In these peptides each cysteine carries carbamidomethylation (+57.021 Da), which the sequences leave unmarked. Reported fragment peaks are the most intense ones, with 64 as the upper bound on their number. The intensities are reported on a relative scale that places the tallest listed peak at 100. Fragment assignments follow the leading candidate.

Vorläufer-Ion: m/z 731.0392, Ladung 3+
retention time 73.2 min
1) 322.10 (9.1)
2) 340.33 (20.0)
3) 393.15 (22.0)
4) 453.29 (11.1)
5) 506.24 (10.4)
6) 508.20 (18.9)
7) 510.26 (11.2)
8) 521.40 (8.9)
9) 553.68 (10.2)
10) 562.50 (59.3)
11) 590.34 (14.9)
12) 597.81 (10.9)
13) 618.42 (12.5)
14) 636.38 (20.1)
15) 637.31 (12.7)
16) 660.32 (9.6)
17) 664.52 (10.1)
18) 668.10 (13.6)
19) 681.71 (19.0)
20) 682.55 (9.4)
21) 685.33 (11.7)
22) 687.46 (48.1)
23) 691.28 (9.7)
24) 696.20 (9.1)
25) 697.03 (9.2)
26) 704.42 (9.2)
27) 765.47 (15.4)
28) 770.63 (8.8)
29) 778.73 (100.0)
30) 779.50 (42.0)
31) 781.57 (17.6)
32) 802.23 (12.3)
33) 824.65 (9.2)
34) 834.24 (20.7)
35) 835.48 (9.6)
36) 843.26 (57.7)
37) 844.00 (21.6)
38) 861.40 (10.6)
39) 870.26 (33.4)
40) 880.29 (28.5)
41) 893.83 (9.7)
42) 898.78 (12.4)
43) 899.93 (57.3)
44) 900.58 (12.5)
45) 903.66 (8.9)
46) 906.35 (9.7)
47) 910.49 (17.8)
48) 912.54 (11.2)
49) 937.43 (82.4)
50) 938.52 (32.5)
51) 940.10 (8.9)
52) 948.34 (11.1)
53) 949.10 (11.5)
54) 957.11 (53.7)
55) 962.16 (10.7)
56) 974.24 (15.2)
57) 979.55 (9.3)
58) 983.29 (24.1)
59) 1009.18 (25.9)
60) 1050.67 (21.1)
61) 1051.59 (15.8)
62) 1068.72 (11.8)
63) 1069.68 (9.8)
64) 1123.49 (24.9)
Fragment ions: 322.10 = y2 +FR; 393.15 = y3 +A; 508.20 = y4 +S[Formyl]; 636.38 = y5 +Q; 765.47 = y6 +E; 880.29 = y7 +D; 937.43 = y8 +G; 1123.49 = y9 +W; 562.50 = y9²⁺; 597.81 = y10²⁺ +A; 870.26 = y16²⁺; 983.29 = y18²⁺ +LL; 340.33 = b3 +ILL; 453.29 = b4 +L; 510.26 = b5 +G; 781.57 = b8 +TAV; 910.49 = b9 +E; 1068.72 = b11 +SA; 778.73 = b15²⁺; 899.93 = b17²⁺ +QS[Formyl]; 1009.18 = b19²⁺ +AF; 664.52 = b7-H2O; 938.52 = y8 13C; 1069.68 = b11 13C
Potential peptides:
#1 ILLLGTAVESAWGDEQS[Formyl]AFR | 90%
Mods: formylation on S17
Formula: C98H151N25O32
Calculated mass: 2190.0957 Da
Cleavages seen: 16 of 19
Neutral mass: 2190.096 Da
Order not fixed by the main ion series: T6-V8

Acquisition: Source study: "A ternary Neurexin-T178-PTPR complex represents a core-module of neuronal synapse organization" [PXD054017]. The study covers Mus musculus and Rattus norvegicus. Experimental condition: material: brain membrane fraction; treatment: affinity purification with anti-XKR6; method: Orbitrap Elite, CID top10. Cleaved with trypsin. Expect fragment mass errors of up to 0.5 m/z.